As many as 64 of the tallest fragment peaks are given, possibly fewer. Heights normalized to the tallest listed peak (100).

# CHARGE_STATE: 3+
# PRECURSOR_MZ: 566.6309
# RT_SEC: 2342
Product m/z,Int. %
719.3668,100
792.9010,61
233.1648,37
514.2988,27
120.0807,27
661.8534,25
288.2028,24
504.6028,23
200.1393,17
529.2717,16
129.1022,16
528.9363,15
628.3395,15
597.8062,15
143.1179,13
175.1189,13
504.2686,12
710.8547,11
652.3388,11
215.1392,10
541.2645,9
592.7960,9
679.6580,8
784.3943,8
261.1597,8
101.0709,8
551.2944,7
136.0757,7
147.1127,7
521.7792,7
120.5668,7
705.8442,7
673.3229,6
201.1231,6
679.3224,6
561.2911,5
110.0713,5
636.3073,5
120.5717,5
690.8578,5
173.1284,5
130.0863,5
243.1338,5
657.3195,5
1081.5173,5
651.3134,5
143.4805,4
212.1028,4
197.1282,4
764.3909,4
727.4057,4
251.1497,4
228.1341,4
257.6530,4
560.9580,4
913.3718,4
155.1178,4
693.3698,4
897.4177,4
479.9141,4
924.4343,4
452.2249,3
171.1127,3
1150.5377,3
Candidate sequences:
- LFDKIH[+57.0215]C[+57.0215]VNPEIR (probable, 90%)
Mods: carbamidomethylation on H6 and carbamidomethylation on C7
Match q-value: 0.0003
Precursor neutral mass: 1696.871 Da
Explained peaks:
m/z 719.3668: y11^2+
m/z 792.9010: y12^2+
m/z 233.1648: a2
m/z 514.2988: y4
m/z 120.0807: immonium F
m/z 661.8534: y10^2+
m/z 288.2028: y2
m/z 529.2717: y12^3+ iso1
m/z 528.9363: y12^3+
m/z 628.3395: y5
m/z 597.8062: y9^2+
m/z 175.1189: y1
m/z 710.8547: y11-NH3^2+
m/z 215.1392: internal EI-CO
m/z 541.2645: y8^2+
m/z 592.7960: b9^2+
m/z 784.3943: y12-NH3^2+
m/z 261.1597: b2
m/z 551.2944: internal DKIH[+57.0215]
m/z 705.8442: b11^2+
m/z 561.2911: precursor-NH3^3+ iso1
m/z 110.0713: immonium H
m/z 243.1338: internal EI
m/z 1081.5173: y8
m/z 212.1028: internal NP
m/z 727.4057: y6
m/z 257.6530: y4^2+
m/z 560.9580: precursor-NH3^3+
m/z 479.9141: y11^3+

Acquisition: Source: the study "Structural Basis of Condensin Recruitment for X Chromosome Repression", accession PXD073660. Sample: Caenorhabditis elegans. Conditions of this sample: treatment: BS3 cross-linking; dose: 0.5 mM BS3; extract: in-gel trypsin digest of cross-linked bands. Proteolytic enzyme: trypsin. Recorded on Orbitrap Ascend.